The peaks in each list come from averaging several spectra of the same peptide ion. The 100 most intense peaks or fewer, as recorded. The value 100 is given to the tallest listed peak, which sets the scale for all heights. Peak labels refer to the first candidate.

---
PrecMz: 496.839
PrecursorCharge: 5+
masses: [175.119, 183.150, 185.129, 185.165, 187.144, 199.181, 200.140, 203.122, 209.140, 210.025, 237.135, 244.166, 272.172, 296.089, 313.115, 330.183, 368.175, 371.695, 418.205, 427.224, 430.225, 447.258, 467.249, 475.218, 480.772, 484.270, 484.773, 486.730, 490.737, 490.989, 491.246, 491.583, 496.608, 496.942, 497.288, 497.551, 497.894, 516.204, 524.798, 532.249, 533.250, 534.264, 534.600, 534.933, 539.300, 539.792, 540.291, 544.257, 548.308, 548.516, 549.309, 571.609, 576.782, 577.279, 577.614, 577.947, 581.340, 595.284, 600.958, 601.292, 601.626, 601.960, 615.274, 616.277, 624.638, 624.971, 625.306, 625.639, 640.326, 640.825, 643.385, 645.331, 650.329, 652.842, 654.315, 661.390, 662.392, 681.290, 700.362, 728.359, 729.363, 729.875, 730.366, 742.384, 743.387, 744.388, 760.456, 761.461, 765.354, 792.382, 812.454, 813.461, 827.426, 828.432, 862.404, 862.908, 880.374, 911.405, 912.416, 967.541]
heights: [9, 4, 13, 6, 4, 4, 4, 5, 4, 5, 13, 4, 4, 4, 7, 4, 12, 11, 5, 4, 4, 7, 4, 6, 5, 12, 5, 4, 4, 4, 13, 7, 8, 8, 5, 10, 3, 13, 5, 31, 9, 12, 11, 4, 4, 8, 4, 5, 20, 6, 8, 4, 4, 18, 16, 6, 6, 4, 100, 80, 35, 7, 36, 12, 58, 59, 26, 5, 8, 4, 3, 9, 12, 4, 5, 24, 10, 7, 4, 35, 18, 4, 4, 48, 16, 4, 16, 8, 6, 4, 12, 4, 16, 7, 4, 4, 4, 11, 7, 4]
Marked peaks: 175.12 y1, 185.13 b2, 371.70 y8^2, 418.21 y4, 484.27 y10^2, 484.77 y10^2 isotope, 532.25 y6, 533.25 y6 isotope, 539.30 y11-H2O^2, 539.79 y11-NH3^2, 540.29 y11-NH3^2 isotope, 640.33 y13-H2O^2, 640.83 y13-H2O^2 isotope, 645.33 y7, 742.38 y8, 743.39 y8 isotope, 744.39 y8 2nd isotope, 967.54 y10
Sequence: ALMVH(ac)VGGDNM(ox)SDQPKPLGGGGER (confidence 85%); or ALM(ox)VH(ac)VGGDNMSDQPKPLGGGGER (confidence 10%)
Too few site-determining ions to place the modification firmly.
PTMs: acetylation on H5 and oxidation on M11
Molecular formula: C102H166N32O36S2
Theoretical neutral mass: 2479.1584 Da
Intensity explained: 17%
Cleavages seen: 7 of 23

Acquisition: Source species: Escherichia coli. Which fragmentation method? HCD.